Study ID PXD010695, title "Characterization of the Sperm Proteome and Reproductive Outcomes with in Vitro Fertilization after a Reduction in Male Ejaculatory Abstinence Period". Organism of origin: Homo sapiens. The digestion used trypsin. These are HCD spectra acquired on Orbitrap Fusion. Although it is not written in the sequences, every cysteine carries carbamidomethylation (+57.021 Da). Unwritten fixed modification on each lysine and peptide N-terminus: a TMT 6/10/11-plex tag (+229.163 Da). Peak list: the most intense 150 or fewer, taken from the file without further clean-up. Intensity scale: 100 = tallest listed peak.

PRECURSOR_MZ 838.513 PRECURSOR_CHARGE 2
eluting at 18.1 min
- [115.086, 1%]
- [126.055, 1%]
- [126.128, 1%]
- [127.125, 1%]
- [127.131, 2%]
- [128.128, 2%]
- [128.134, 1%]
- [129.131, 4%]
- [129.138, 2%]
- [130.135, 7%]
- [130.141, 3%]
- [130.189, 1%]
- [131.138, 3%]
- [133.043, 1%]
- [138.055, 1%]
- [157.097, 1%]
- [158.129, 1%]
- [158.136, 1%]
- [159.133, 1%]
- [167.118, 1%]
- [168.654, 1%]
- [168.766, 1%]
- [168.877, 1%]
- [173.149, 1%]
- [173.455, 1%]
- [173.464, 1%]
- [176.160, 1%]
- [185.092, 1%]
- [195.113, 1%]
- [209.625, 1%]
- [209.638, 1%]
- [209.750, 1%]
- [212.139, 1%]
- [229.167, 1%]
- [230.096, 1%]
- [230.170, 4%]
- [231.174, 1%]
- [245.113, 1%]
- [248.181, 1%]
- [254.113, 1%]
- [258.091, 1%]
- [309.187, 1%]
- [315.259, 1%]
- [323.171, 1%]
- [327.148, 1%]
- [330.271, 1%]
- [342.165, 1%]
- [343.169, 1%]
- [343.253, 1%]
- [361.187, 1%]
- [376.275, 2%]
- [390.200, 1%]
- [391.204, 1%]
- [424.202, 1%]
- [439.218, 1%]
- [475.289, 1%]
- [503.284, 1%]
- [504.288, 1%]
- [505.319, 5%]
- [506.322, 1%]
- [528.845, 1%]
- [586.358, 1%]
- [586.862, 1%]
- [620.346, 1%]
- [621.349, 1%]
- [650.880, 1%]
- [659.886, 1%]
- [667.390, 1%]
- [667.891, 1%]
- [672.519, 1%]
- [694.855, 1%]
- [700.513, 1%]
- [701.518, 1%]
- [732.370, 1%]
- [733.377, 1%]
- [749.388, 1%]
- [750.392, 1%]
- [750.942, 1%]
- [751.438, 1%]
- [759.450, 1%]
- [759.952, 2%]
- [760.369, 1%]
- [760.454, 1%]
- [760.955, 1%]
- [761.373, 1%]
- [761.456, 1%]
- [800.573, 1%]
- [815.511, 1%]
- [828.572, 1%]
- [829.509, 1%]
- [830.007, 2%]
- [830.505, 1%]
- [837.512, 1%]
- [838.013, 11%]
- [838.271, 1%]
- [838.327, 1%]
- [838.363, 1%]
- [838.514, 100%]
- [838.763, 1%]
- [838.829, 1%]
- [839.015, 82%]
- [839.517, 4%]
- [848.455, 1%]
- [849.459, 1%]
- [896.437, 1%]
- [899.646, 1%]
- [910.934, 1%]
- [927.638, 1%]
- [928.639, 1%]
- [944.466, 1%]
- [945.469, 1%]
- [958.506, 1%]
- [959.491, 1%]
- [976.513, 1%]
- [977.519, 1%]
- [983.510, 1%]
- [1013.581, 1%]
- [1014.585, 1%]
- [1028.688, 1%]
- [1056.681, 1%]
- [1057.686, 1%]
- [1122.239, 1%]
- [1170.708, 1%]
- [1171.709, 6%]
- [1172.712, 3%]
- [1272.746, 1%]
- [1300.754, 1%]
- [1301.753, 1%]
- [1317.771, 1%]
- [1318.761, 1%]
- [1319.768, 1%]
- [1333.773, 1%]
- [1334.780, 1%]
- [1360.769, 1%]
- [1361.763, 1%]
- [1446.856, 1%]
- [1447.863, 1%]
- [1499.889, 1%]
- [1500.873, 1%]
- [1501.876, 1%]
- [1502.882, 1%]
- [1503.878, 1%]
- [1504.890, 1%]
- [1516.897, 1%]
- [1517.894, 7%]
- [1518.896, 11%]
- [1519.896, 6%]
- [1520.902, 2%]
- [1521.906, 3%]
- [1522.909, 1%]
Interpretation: LKQVEDEK
Probability correct: 0.99
PTMs: only the fixed ones
Chemical formula: C66[13C]12H133N14[15N]3O22
Bonds covered: 7 of 7
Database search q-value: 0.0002
Source protein: Myosin-9 (MYH9, P35579)
Protein's organism: Homo sapiens
Stretches of unproven order: none
Interpreted peaks: 376.275 y1 +K, 505.319 y2 +E, 620.346 y3 +D, 749.388 y4 +E, 848.455 y5 +V, 976.513 y6 +Q, 1333.773 y7 +K, 667.390 y7(2+), 343.253 b1 +L, 700.513 b2 +K, 828.572 b3 +Q, 927.638 b4 +V, 1056.681 b5 +E, 528.845 b5(2+), 1171.709 b6 +D, 586.358 b6(2+), 1300.754 b7 +E, 650.880 b7(2+), 958.506 y6-H2O, 959.491 y6-NH3, 315.259 a1, 672.519 a2, 800.573 a3, 899.646 a4, 1028.688 a5, 829.509 p-H2O(2+), 830.007 p-NH3(2+), 838.514 p(2+), 230.170 whole tag, 126.128 tag reporter, 127.125 tag reporter, 127.131 tag reporter, 128.128 tag reporter, 128.134 tag reporter, 129.131 tag reporter, 129.138 tag reporter, 130.135 tag reporter, 130.141 tag reporter, 131.138 tag reporter, 231.174 whole tag isotope, 506.322 y2 isotope, 586.862 b6(2+) isotope, 621.349 y3 isotope, 667.891 y7(2+) isotope, 701.518 b2 isotope, 750.392 y4 isotope, 830.505 p-NH3(2+) isotope, 839.015 p(2+) isotope, 839.517 p(2+) 2nd isotope, 849.459 y5 isotope, 928.639 b4 isotope, 977.519 y6 isotope, 1057.686 b5 isotope, 1172.712 b6 isotope, 1301.753 b7 isotope, 1334.780 y7 isotope